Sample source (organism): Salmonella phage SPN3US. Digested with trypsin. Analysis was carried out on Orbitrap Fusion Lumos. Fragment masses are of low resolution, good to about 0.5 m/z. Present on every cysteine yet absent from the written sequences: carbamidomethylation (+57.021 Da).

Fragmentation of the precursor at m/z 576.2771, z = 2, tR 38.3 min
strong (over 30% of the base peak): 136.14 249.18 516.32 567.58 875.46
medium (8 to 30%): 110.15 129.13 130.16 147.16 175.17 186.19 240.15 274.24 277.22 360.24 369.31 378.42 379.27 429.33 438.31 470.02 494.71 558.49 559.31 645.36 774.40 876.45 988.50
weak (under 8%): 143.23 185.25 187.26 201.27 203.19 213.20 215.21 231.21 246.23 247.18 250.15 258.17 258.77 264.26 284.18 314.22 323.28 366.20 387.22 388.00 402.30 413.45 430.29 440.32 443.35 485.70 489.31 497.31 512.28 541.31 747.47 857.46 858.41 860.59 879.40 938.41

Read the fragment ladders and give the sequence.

The precursor at m/z 576.2771 with charge 2+ has a neutral mass of 1150.540 Da.

The y ladder begins at 19.018 (water plus a proton) and is read from the C-terminus:
y1 175.17: +156.15 = R
y3 379.27: +204.10 = a gap that fits F + G, or G + M(+15.99) (order open)
y4 516.32: +137.05 = H
y5 645.36: +129.04 = E
y6 774.40: +129.04 = E
y7 875.46: +101.06 = T
y8 988.50: +113.04 = L/I
Delta (MH+ - last y): 163.05 = Y

From these steps alone: YLTEEH[gap 204.10]R. Any L could be I.

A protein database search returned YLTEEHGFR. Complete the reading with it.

The gap of 204.10 is GF, calculated 204.090.
Calculated mass 1150.541 Da; observed 1150.540 Da.

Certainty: near certain, 99%
Peaks accounted for:
- 175.17: y1
- 379.27: y3
- 516.32: y4
- 258.77: y4(2+)
- 645.36: y5
- 323.28: y5(2+)
- 774.40: y6
- 875.46: y7
- 438.31: y7(2+)
- 988.50: y8
- 494.71: y8(2+)
- 277.22: b2
- 857.46: y7-18
- 429.33: y7-18(2+)
- 360.24: b3-18
- 489.31: b4-18
- 249.18: a2
- 378.42: b3 or b6-18(2+)
- 567.58: precursor-18(2+)
- 110.15: H immonium
- 876.45: y7 isotope